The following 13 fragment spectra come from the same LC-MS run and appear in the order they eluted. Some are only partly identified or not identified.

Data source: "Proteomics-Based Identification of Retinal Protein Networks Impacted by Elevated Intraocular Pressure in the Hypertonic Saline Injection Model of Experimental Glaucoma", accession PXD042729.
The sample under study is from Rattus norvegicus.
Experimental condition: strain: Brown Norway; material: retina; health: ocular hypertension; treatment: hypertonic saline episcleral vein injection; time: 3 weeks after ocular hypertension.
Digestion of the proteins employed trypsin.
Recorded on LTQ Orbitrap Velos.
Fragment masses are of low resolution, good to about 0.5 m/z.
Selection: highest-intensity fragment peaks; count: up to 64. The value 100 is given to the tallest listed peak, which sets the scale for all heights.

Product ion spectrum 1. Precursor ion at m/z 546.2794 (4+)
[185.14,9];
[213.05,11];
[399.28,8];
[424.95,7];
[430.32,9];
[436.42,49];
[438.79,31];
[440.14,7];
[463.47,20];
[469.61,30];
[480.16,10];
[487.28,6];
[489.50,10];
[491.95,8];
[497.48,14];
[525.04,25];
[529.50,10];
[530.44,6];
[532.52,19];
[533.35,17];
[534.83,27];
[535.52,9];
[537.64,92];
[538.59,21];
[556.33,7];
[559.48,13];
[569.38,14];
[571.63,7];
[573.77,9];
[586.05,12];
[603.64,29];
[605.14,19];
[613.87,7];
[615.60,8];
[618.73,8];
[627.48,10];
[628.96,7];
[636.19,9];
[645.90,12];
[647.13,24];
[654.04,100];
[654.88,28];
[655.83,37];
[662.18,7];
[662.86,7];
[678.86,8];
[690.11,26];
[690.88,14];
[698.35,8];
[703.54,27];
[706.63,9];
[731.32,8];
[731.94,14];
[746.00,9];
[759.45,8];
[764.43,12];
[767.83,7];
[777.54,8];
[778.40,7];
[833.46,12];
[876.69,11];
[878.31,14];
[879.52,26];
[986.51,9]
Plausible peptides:
- EKGADYLVTEVEN[+0.9840]GGSLGSKK	40%
Fragment assignments: 532.52 y5, 424.95 y9++, 654.04 y13++, 436.42 y13+++, 703.54 y14++, 777.54 b7, 438.79 b8++, 489.50 y10++ or b9++, 603.64 y12++ or b11++

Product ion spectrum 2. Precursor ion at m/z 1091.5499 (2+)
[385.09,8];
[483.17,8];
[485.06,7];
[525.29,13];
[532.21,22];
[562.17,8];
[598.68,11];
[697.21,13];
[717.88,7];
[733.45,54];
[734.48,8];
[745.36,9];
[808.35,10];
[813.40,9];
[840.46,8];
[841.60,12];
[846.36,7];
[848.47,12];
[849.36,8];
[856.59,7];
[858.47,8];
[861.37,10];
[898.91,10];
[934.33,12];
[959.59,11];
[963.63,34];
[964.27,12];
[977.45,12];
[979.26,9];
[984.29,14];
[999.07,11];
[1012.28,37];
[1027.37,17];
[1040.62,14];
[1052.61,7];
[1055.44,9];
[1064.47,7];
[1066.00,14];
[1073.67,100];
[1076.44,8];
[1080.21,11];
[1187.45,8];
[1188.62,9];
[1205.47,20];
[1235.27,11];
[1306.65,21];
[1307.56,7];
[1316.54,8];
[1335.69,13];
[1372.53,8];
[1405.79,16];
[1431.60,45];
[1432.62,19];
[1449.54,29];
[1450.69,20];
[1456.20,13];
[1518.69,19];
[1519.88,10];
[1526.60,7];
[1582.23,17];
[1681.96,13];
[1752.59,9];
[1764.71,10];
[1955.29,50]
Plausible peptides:
- EKGADYLVTEVEN[+0.9840]GGSLGSKK	99%
Fragment assignments: 532.21 y5, 733.45 y8, 1076.44 y11, 1306.65 y13, 1518.69 y15, 841.60 y16++, 898.91 y17++, 934.33 y18++, 1449.54 b13, 483.17 b5-H2O, 858.47 b8-H2O, 1316.54 b12-H2O, 1431.60 b13-H2O, 848.47 y9 or a8, 977.45 b9 or y10, 1187.45 b11-H2O or y12-H2O, 1205.47 y12 or b11, 734.48 y8 isotope, 1307.56 y13 isotope, 1432.62 b13-H2O isotope, 1450.69 b13 isotope, 1519.88 y15 isotope

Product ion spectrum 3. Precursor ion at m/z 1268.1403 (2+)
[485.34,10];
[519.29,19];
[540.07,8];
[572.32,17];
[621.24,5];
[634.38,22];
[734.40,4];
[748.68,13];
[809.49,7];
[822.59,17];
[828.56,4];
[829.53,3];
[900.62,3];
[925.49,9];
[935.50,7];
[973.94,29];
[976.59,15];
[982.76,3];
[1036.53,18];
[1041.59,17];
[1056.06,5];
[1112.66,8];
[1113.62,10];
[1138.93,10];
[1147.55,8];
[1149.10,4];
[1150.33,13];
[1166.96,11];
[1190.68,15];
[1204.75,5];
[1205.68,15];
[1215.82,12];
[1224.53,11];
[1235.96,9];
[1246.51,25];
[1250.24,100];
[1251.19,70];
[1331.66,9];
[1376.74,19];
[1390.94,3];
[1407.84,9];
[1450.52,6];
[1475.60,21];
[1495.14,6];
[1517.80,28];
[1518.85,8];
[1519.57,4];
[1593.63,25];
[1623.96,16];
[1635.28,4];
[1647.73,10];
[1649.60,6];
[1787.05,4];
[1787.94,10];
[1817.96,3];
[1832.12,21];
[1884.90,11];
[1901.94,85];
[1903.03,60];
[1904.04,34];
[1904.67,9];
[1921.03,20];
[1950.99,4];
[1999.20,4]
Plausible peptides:
- AAVPSGASTGIYEALELRDN[+0.9840]DKTR	40%
Fragment assignments: 519.29 y4, 634.38 y5, 1147.55 y9, 1331.66 y11, 1623.96 y13, 1204.75 b13, 1517.80 b16, 1787.05 b18, 1901.94 b19, 982.76 y17-H2O++, 1884.90 b19-NH3, 1518.85 b16 isotope, 1903.03 b19 isotope

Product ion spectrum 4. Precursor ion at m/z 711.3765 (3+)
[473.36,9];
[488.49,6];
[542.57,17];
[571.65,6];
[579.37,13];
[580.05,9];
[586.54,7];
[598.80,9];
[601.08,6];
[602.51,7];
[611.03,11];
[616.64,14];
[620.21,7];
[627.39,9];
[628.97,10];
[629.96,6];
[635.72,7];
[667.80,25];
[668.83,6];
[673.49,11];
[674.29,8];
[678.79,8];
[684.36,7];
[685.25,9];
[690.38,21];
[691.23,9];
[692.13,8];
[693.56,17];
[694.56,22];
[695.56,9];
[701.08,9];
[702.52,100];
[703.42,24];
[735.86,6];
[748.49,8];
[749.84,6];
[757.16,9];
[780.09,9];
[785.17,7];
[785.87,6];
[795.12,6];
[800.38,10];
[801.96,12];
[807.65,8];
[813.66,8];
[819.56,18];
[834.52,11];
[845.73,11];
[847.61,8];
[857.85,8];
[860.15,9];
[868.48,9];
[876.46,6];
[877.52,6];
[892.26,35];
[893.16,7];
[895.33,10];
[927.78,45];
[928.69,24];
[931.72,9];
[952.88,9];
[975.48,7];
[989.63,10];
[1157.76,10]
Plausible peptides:
- MM[+15.9949]AN[+0.9840]GILKVPAINVNDSVTK	60%
- M[+15.9949]MAN[+0.9840]GILKVPAINVNDSVTK	35%
Fragment assignments (first sequence): 989.63 y9, 1157.76 y11, 579.37 y11++, 834.52 y16++, 892.26 y17++, 927.78 y18++, 748.49 b7, 975.48 b9, 488.49 b9++, 628.97 y12++ or b12++

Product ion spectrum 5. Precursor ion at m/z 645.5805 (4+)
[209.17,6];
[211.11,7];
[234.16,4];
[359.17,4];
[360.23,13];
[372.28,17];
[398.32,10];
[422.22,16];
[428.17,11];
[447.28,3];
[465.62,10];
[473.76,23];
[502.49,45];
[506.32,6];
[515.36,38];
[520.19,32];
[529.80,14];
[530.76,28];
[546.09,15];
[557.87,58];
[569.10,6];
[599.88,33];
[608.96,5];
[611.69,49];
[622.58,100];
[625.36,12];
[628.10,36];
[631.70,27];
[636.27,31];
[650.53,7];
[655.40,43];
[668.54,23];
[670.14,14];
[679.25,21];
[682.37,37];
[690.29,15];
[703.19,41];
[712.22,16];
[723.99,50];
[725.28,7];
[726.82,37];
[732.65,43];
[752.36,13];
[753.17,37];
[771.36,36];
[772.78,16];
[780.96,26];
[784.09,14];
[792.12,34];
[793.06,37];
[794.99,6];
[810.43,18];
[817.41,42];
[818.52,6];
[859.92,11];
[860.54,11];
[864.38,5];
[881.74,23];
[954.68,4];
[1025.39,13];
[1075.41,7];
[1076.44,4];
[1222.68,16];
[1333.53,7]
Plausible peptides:
- DDDKLTEEEFIEGTLANKEILR at M+1	99%
Fragment assignments: 422.22 y7++, 557.87 y10++, 622.58 y11++, 679.25 y12++, 881.74 y15++, 817.41 b7, 473.76 b8++, 1075.41 b9, 1222.68 b10, 611.69 b10++, 668.54 b11++, 732.65 b12++, 1025.39 b18++, 726.82 b19+++, 723.99 b12-H2O++, 670.14 y12-H2O++ or b6-H2O, 752.36 y13++ or b13-H2O++, 818.52 b7 isotope, 1076.44 b9 isotope

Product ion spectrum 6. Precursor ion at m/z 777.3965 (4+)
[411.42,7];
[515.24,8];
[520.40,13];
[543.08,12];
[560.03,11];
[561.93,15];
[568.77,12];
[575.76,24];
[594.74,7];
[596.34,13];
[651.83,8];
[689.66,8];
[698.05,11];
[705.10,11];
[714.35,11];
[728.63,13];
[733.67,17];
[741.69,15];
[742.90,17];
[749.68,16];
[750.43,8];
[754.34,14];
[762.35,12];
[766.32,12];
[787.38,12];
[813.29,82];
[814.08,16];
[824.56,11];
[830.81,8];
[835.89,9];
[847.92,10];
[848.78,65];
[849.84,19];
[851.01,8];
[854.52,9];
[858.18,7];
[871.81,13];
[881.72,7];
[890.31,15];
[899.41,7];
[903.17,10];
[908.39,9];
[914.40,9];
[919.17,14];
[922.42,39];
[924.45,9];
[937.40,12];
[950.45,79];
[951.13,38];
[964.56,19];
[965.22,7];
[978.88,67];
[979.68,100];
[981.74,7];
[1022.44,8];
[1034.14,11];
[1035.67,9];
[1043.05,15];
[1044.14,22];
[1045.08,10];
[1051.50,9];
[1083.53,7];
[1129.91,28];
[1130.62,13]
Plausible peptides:
- YGKDATNVGDEGGFAPN[+0.9840]ILENKEALELLK	60%
- YGKDATNVGDEGGFAPNILEN[+0.9840]KEALELLK	25%
Fragment assignments (first sequence): 813.29 y14++, 848.78 y15++, 922.42 y16++, 950.45 y17++, 978.88 y18++, 1129.91 y21++, 858.18 y24+++, 575.76 b11++, 741.69 b15++, 847.92 b17++

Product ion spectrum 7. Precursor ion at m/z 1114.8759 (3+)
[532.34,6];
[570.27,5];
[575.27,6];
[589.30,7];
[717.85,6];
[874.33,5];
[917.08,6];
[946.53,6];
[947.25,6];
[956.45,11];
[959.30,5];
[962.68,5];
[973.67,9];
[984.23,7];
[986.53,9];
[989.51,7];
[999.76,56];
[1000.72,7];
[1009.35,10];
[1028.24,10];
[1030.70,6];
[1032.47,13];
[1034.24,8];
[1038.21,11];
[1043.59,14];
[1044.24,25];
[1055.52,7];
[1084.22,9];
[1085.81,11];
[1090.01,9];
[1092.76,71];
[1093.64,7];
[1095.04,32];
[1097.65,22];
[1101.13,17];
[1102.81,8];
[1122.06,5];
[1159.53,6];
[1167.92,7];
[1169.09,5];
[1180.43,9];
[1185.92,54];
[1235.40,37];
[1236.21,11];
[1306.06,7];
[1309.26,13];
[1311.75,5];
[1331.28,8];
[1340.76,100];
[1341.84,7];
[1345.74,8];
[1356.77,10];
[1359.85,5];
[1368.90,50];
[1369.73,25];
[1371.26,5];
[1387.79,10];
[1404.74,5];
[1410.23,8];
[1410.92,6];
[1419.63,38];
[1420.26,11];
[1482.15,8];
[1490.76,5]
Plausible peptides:
- VDYQTGPIVWGEPGTN[+0.9840]GQHAFYQLIHQGTK	65%
- VDYQTGPIVWGEPGTNGQ[+0.9840]HAFYQLIHQGTK	10%
Fragment assignments (first sequence): 570.27 y5, 999.76 y18++, 1092.76 y20++, 1185.92 y21++, 1235.40 y22++, 1368.90 y25++, 1419.63 y26++, 1043.59 y28+++, 874.33 b8, 973.67 b9, 1159.53 b10, 1345.74 b12, 1359.85 y25-H2O++, 1410.23 y26-H2O++, 589.30 b5-H2O, 956.45 b9-NH3

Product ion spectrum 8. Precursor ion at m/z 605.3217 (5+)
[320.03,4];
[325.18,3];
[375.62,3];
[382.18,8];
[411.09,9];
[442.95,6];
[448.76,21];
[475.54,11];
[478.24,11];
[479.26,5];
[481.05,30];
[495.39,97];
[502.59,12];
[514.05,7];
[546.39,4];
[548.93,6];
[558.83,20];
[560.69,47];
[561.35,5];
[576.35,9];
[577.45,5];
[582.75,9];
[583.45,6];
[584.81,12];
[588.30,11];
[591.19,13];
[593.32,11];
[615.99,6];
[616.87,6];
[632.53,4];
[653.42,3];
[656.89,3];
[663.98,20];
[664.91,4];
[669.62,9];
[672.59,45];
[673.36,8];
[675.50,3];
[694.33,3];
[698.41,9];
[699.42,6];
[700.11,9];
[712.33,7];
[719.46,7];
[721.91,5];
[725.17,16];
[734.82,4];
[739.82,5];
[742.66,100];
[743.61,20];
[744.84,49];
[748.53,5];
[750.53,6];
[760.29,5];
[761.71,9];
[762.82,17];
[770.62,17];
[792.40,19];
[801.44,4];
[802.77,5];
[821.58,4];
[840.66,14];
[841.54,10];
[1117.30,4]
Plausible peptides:
- HIADLAGNPEVILPVPAFNVIN[+0.9840]GGSHAGNK	45%
- HIADLAGNPEVILPVPAFNVINGGSHAGN[+0.9840]K	15%
- HIADLAGNPEVILPVPAFN[+0.9840]VINGGSHAGNK	15%
Fragment assignments (first sequence): 478.24 y10++, 584.81 y12++, 742.66 y15++, 495.39 y15+++, 840.66 y17++, 560.69 y17+++, 744.84 y22+++, 792.40 b8, 615.99 b12++, 672.59 b13++, 770.62 b15++, 761.71 b15-H2O++, 593.32 a6

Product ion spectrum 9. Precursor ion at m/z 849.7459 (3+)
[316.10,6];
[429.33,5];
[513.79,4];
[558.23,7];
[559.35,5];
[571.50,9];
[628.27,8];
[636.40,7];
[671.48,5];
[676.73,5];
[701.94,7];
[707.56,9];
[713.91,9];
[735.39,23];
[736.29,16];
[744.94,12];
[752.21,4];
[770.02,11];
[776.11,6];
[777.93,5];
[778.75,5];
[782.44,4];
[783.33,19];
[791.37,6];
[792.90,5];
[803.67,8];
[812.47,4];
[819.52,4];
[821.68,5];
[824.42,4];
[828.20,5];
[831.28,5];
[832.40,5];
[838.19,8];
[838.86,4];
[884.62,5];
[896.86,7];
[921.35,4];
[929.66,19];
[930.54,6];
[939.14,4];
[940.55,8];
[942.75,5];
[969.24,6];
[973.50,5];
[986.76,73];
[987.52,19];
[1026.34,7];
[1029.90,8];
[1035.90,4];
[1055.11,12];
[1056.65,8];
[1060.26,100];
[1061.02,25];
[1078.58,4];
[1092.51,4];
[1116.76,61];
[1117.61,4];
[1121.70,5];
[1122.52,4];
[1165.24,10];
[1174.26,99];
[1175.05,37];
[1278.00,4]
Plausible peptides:
- SLDLFNC[+57.0215]EVTNLN[+0.9840]AYRENVFK	75%
- SLDLFNC[+57.0215]EVTN[+0.9840]LNAYRENVFK	15%
Fragment assignments (first sequence): 636.40 y5, 571.50 y9++, 628.27 y10++, 735.39 y12++, 929.66 y15++, 986.76 y16++, 1060.26 y17++, 1116.76 y18++, 744.94 y18+++, 1174.26 y19++, 783.33 y19+++, 316.10 b3, 429.33 b4, 1078.58 b9, 1165.24 y19-H2O++, 558.23 b5-H2O

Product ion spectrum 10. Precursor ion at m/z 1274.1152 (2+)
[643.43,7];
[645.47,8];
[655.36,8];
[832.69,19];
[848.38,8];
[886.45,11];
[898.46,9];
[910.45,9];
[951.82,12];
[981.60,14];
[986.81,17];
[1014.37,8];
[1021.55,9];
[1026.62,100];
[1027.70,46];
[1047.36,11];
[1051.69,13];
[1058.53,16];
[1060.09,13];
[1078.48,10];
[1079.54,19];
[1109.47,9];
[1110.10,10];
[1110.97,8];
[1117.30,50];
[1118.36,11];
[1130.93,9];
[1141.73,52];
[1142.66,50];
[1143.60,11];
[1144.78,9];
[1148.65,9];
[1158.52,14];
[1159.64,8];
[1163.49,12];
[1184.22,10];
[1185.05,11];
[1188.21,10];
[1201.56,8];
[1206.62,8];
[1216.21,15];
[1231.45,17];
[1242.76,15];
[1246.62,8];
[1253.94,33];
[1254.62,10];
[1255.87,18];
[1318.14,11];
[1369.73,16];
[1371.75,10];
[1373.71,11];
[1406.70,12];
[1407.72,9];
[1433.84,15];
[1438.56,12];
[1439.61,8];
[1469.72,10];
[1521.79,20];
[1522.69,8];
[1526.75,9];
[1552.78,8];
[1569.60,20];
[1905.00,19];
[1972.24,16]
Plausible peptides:
- SLDLFNC[+57.0215]EVTNLN[+0.9840]AYRENVFK	85%
Fragment assignments: 1026.62 y8, 1141.73 y9, 1254.62 y10, 1469.72 y12, 986.81 y16++, 1060.09 y17++, 1078.48 b9, 1406.70 b12, 1521.79 b13, 1027.70 y8 isotope, 1407.72 b12 isotope, 1522.69 b13 isotope

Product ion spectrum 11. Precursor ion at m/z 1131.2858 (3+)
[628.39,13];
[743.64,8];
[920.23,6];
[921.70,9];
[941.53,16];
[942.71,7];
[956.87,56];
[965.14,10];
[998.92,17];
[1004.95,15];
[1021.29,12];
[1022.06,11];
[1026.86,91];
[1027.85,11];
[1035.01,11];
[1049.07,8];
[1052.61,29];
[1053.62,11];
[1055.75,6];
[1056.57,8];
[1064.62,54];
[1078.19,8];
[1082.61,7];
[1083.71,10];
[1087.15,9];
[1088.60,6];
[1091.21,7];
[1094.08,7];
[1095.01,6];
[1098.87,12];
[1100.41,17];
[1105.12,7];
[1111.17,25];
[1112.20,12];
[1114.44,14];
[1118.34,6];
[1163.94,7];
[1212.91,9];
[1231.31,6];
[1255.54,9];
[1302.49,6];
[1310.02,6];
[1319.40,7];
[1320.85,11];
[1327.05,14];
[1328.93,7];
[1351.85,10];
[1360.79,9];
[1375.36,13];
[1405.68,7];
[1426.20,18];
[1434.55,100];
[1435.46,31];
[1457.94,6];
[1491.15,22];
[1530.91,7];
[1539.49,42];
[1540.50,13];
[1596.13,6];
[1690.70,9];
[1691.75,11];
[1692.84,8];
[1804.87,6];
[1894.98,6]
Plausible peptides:
- ISLPLPNFSSLNLRETNLESLPLVDTHSKR at M+1	50%
- ISLPLPNFSSLNLRETN[+0.9840]LESLPLVDTHSKR	15%
- ISLPLPNFSSLNLR[+0.9840]ETNLESLPLVDTHSKR	5%
- ISLPLPNFSSLN[+0.9840]LRETNLESLPLVDTHSKR	5%
Fragment assignments (first sequence): 628.39 y5, 1052.61 y9, 920.23 y16++, 1255.54 y22++, 1328.93 y23++, 1434.55 y25++, 956.87 y25+++, 1491.15 y26++, 1539.49 y27++, 1026.86 y27+++, 1596.13 y28++, 1064.62 y28+++, 1056.57 b10, 941.53 a9, 1053.62 y9 isotope

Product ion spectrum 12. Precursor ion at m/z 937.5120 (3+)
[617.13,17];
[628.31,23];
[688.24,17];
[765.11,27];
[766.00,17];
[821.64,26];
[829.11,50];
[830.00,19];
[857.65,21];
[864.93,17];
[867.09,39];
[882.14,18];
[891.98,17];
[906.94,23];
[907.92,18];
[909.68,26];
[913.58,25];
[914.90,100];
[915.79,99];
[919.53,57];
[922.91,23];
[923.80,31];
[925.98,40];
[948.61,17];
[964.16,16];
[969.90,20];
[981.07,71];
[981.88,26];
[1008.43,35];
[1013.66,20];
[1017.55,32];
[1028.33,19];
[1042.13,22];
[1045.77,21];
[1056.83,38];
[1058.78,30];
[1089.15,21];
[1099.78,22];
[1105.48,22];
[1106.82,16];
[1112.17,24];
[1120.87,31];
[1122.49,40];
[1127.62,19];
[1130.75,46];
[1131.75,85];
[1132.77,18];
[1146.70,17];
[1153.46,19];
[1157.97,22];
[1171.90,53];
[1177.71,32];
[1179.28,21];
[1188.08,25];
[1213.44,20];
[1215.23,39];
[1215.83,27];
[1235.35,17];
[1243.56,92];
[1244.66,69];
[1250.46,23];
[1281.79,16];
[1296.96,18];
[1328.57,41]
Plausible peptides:
- GPGLGSTQGQTIALPAQ[+0.9840]GLIEFRDALAK	25%
- GPGLGSTQ[+0.9840]GQTIALPAQGLIEFRDALAK	25%
- GPGLGSTQGQ[+0.9840]TIALPAQGLIEFRDALAK	25%
- GPGLGSTQGQTIALPAQGLIEFRDALAK at M+1	10%
Fragment assignments (first sequence): 857.65 y16++, 1120.87 y21++, 1171.90 y22++, 1215.23 y23++, 1243.56 y24++, 1328.57 y26++, 1281.79 b14

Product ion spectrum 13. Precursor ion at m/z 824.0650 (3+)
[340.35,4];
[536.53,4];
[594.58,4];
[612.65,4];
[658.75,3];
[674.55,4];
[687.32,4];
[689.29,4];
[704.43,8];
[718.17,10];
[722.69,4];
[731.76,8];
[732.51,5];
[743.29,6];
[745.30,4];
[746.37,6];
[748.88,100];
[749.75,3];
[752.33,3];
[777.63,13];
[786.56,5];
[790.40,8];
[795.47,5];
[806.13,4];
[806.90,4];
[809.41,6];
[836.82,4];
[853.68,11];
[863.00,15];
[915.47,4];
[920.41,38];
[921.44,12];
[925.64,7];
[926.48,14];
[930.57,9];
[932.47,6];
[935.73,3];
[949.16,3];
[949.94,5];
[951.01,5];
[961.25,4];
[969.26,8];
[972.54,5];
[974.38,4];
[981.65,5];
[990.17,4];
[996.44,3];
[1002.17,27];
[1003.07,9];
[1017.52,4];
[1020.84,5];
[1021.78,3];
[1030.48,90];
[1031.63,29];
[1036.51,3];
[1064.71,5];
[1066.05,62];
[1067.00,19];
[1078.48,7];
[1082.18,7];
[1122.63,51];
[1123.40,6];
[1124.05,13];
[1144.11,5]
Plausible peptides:
- LLLAGYDDFN[+0.9840]C[+57.0215]NVWDALKADR	90%
Fragment assignments: 974.38 y8, 674.55 y11++, 731.76 y12++, 863.00 y14++, 920.41 y15++, 1002.17 y16++, 1030.48 y17++, 1066.05 y18++, 1122.63 y19++, 340.35 b3, 746.37 b7, 748.88 b13++ or y19+++